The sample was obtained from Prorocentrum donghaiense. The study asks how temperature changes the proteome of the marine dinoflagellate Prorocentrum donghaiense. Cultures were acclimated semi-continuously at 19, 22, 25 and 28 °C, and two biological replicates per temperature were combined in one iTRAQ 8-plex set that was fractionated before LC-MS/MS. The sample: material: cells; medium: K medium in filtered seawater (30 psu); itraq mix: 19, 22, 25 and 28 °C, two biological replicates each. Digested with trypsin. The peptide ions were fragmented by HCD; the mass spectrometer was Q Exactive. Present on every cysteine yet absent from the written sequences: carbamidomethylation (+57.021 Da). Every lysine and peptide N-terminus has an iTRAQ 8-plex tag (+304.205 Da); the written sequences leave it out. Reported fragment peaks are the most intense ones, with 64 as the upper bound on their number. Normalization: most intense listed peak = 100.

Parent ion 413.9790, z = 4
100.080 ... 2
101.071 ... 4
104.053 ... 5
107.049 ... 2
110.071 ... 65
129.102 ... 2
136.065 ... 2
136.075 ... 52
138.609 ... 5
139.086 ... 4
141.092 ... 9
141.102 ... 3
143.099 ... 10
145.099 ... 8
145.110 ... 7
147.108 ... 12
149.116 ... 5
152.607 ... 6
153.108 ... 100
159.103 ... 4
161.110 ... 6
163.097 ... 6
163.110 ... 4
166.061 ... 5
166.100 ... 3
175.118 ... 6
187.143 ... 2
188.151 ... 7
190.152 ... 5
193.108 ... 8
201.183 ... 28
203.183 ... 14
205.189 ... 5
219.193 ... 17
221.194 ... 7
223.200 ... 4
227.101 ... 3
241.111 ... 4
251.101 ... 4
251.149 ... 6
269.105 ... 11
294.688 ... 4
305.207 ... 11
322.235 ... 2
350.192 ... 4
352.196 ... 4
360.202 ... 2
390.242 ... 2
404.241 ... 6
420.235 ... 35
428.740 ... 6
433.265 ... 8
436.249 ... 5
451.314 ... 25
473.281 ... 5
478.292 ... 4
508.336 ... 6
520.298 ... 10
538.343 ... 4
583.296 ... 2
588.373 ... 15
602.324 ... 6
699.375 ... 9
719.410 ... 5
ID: DYTIHMHK
Estimated confidence: near certain
Mods: only the fixed ones; Molecular formula: C60[13C]14H117N19[15N]2O19S; Intensity explained: 36%; Bonds covered: 6 of 7; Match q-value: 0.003; Residues the ladder does not order: T3-I4
Marked peaks: [(451.314, "y1"), (588.373, "y2"), (294.688, "y2 2+"), (719.410, "y3"), (428.740, "y4 2+"), (420.235, "b1"), (583.296, "b2"), (352.196, "int TIH"), (104.053, "Imm-M"), (110.071, "Imm-H"), (136.075, "Imm-Y"), (305.207, "whole tag")]